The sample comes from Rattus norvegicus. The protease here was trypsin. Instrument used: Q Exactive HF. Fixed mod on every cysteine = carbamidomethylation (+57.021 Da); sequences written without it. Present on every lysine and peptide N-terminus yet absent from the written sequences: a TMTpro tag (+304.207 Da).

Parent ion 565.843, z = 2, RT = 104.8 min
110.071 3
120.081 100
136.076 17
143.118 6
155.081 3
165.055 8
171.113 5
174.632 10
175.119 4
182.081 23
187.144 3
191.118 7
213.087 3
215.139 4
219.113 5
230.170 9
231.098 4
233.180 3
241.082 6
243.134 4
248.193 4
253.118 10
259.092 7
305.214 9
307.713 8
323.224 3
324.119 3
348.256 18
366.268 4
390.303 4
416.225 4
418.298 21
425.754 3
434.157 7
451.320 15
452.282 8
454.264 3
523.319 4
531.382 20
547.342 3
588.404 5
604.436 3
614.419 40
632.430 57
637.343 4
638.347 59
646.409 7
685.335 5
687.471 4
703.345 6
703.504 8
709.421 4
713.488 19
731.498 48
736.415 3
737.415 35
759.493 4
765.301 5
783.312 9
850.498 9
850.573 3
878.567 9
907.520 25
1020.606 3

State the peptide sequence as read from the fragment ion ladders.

Given a precursor m/z of 565.843 and a charge of 2+, the neutral mass equals 1129.671 Da.

b series, read from the N-terminus, starting from a proton (1.007):
b1 418.298: +417.291 = L/I with the terminal +304.21
b2 531.382: +113.084 = L/I
b3 632.430: +101.048 = T
b4 731.498: +99.068 = V
b5 878.567: +147.069 = F
The gap from the last b ion to the whole peptide (MH+, less water) is 234.10, which corresponds to a gap that could be A + Y, or F + S, or H + P

Sequence with mass gaps: LLTVF<gap 234.10>. L stands for leucine or isoleucine, which have the same mass.

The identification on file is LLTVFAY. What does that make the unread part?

AY accounts for the 234.10 gap (calc. 234.100).
The whole peptide comes to 1129.671 Da, against 1129.671 measured.

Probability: 0.98
Annotated peaks: 182.081 y_1, 253.118 y_2, 418.298 b_1, 531.382 b_2, 632.430 b_3, 731.498 b_4, 878.567 b_5, 614.419 b_3-18, 713.488 b_4-18, 390.303 a_1, 604.436 a_3, 703.504 a_4, 850.573 a_5, 187.144 int LT-28, 191.118 int FA-28, 215.139 int LT, 219.113 int FA, 120.081 Imm-F, 136.076 Imm-Y, 305.214 tag ion